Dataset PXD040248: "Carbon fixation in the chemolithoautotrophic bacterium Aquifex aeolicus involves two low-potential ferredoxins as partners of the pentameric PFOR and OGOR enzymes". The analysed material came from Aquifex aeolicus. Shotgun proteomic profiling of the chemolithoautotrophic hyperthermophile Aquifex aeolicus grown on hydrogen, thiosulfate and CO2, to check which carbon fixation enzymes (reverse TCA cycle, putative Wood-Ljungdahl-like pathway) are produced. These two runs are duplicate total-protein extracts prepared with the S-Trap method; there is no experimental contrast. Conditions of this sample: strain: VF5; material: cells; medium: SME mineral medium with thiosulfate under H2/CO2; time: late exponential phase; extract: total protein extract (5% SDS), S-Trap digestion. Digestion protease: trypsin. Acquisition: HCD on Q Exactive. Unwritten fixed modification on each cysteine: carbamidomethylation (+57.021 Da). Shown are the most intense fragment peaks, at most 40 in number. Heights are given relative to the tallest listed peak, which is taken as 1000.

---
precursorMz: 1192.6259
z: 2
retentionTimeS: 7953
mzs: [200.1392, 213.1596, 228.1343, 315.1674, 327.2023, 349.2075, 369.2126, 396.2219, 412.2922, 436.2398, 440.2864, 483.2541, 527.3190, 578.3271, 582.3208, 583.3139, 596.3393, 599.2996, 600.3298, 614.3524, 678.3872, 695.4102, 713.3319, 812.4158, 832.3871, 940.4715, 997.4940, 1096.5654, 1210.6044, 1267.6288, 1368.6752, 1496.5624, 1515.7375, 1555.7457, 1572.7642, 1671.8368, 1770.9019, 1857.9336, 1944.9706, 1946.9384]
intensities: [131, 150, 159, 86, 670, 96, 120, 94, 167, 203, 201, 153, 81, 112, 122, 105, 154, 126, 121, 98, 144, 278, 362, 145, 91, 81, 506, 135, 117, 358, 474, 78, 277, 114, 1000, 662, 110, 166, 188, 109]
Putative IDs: {"IVNISSVVGFTGNVGQVNYSTTK": "near certain, 99%"}
Mass error: -0.5 ppm
Share of listed intensity explained: 81%
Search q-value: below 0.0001
Organism: Aquifex aeolicus
Neutral mass: 2383.237 Da
Order not shown by the fragments: I1-V2, V17-N18, T21-K23
Marked peaks:
200.1392,NI-CO internal
213.1596,b2
228.1343,NI internal
315.1674,NIS internal
327.2023,b3
349.2075,y3
412.2922,a4
436.2398,y4
440.2864,b4
527.3190,b5
596.3393,b6-H2O
599.2996,y5
614.3524,b6
695.4102,b7-H2O
812.4158,y7
940.4715,y8
997.4940,y9
1096.5654,y10
1210.6044,y11
1267.6288,y12
1368.6752,y13
1515.7375,y14
1555.7457,y15-NH3
1572.7642,y15
1671.8368,y16
1770.9019,y17
1857.9336,y18
1944.9706,y19